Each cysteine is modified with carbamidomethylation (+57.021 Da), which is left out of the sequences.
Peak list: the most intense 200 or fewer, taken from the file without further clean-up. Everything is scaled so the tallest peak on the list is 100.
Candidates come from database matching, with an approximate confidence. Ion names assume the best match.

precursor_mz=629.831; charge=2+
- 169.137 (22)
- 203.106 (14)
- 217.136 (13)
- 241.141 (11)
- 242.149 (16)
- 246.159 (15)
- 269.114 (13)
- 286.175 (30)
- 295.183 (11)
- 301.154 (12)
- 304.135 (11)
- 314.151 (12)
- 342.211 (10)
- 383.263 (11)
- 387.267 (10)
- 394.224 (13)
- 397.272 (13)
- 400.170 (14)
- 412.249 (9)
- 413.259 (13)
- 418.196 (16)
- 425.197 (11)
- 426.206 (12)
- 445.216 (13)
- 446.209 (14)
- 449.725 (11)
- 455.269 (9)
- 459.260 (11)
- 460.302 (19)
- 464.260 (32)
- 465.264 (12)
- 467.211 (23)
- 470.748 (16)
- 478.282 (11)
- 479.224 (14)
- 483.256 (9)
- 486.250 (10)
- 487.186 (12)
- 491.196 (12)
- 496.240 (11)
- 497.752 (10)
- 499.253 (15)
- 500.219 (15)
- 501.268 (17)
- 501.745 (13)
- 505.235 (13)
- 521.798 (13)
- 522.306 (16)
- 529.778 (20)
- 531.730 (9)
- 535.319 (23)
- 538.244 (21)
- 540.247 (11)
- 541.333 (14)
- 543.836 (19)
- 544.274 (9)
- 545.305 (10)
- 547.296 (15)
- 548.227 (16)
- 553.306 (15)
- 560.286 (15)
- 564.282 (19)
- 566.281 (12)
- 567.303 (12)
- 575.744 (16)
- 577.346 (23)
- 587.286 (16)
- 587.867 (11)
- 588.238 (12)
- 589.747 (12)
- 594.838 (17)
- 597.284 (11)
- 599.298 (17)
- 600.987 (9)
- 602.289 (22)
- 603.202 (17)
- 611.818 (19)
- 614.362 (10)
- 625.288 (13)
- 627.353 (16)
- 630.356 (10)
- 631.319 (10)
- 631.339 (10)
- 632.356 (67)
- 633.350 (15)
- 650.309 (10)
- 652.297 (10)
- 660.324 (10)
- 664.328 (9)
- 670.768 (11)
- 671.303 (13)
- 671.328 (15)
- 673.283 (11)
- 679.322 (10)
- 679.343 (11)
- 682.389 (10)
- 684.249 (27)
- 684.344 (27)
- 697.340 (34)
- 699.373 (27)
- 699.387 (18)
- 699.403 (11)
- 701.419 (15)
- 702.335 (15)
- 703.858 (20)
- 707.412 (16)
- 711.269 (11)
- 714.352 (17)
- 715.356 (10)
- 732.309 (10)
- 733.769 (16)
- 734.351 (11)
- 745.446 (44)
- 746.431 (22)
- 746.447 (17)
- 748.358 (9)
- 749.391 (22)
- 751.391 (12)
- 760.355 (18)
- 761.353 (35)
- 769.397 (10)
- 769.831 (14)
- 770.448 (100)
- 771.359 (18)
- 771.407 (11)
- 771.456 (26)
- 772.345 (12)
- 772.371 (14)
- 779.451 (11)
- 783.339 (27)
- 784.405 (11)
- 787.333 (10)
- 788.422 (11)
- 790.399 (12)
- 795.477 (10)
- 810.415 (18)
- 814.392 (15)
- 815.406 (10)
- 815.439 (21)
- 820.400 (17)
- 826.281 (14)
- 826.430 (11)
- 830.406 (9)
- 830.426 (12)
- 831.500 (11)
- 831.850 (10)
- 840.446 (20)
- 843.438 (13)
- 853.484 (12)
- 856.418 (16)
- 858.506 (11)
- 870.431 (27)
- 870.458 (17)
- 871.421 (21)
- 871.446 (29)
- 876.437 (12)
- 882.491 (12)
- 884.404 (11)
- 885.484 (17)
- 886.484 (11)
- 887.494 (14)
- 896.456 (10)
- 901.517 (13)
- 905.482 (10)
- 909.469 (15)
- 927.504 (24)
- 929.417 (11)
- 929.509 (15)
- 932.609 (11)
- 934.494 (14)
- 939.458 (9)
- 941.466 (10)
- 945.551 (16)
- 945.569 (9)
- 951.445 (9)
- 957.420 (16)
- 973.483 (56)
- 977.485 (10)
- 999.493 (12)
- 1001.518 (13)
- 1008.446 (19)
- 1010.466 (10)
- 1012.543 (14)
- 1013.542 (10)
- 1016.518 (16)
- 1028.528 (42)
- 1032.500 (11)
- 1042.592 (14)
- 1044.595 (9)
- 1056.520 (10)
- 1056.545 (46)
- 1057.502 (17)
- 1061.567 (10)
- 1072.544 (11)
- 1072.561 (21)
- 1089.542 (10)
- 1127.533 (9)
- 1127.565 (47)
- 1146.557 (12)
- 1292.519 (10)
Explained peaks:
973.483 → y9
1127.565 → b11
1056.545 → b10
1028.528 → a10
697.340 → y7
286.175 → b3
1072.561 → y10
564.282 → b11^2
810.415 → y8
699.387 → b6
870.458 → b9
560.286 → y6
Possible identities: {"SVVYIHGGGWAL": 0.99}
Backbone bonds with an ion: 8 of 11; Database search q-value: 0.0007; From protein: Neutral cholesterol ester hydrolase 1 (NCEH1, Q6PIU2); Location: 108-119; Organism: Homo sapiens; Order taken from the database: S1-V2

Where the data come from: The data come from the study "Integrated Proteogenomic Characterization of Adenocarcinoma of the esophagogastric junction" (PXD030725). The sample is from Homo sapiens. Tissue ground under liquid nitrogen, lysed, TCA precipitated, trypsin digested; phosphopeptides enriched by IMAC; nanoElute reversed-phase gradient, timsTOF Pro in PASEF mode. Sample details: material: esophagogastric junction tissue. For digestion, trypsin was used.